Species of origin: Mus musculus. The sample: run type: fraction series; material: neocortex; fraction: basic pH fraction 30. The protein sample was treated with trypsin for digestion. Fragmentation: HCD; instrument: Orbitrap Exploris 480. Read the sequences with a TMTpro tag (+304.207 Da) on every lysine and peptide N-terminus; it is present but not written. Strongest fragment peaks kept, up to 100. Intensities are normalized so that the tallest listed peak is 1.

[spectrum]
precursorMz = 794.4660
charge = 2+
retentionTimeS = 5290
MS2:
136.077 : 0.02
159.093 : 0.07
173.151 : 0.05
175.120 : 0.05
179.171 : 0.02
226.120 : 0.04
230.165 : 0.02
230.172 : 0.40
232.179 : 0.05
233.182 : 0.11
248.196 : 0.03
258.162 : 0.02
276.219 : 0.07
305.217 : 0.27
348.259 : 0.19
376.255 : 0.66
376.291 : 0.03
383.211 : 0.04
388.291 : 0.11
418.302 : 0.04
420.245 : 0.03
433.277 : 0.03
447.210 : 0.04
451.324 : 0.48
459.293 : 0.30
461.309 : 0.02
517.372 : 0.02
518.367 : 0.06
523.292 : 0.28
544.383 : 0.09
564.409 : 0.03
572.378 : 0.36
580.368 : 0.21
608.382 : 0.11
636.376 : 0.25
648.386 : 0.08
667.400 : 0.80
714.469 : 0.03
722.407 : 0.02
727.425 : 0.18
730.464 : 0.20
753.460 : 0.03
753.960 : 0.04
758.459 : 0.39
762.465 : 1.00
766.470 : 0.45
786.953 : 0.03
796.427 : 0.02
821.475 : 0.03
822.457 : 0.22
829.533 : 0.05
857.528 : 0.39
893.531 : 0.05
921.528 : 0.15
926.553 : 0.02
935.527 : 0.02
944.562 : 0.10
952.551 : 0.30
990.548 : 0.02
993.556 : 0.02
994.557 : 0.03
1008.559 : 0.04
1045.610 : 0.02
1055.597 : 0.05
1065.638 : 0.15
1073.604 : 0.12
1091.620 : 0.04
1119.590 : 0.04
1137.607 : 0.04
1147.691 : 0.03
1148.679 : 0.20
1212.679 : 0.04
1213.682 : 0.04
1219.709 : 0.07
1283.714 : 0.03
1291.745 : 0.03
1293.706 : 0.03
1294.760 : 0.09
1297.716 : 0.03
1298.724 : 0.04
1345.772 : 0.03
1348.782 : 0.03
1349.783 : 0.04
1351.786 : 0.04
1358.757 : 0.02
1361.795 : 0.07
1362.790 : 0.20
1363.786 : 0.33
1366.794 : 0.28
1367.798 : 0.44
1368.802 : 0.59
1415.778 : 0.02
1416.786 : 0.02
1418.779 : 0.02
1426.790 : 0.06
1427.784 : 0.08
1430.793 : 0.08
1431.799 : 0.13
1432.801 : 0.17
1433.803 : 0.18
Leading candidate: AM(+15.99)LWVSEK (high)
Mods: oxidation on M2
Calculated monoisotopic mass: 1586.8987 Da
Bond coverage: 7 of 7
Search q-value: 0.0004
Organism: Mus musculus
Precursor neutral mass: 1586.917 Da
Residues the ladder does not order: none
Assigned peaks:
159.09,Imm-W
305.22,intact tag
348.26,a1
376.26,b1
447.21,internal M(+15.99)LW
451.32,y1
459.29,b2-CH4SO
523.29,b2
572.38,b3-CH4SO
580.37,y2
608.38,a3
636.38,b3
667.40,y3
758.46,b4-CH4SO
762.47,parent-CH4SO(2+)
766.47,y4
822.46,b4
857.53,b5-CH4SO
893.53,a5
921.53,b5
935.53,y5-NH3
944.56,b6-CH4SO
952.55,y5
990.55,b6-H2O
1008.56,b6
1065.64,y6
1073.60,b7-CH4SO
1119.59,b7-H2O
1137.61,b7
1148.68,y7-CH4SO
1212.68,y7
1213.68,y7 isotope